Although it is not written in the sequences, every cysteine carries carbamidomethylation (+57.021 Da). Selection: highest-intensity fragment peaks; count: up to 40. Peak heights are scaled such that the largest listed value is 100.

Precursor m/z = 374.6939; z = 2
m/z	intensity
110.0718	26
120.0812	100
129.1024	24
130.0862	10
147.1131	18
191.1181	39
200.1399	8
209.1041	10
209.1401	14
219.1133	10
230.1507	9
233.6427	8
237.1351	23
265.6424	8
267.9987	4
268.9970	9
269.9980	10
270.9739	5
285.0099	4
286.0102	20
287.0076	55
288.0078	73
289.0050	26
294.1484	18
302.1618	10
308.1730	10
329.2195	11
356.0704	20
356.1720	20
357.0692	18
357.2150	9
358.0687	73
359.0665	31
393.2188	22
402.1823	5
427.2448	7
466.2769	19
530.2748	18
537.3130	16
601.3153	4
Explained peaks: imm(F) at 120.0812, a2 at 191.1181, imm(H) at 110.0718, y1-18 at 129.1024, y3 at 393.2188, b3 at 356.1720, y4-64 at 466.2769, y2 at 294.1484, y4 at 530.2748, y1 at 147.1131, y5-64 at 537.3130, y3-64 at 329.2195, b2 at 219.1133, internal-AHV at 308.1730, y1-17 at 130.0862, y2-64 at 230.1507, y4-64^2 at 233.6427, y4^2 at 265.6424, y5 at 601.3153
Candidate: FAHVM[+15.9949]K
Conf.: secure
Close rivals: nothing close
Modified residues: oxidation on M5; Elemental formula: C34H53N9O8S; Precursor mass error: -0.7 ppm; Share of listed intensity explained: 47%; Protein match: Procollagen galactosyltransferase 2 (COLGALT2, Q8IYK4); Organism: Homo sapiens; Precursor neutral mass: 747.373 Da; Order not shown by the fragments: none

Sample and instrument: Species: Homo sapiens. The proteins underwent trypsin digestion. The experiment used HCD for fragmentation.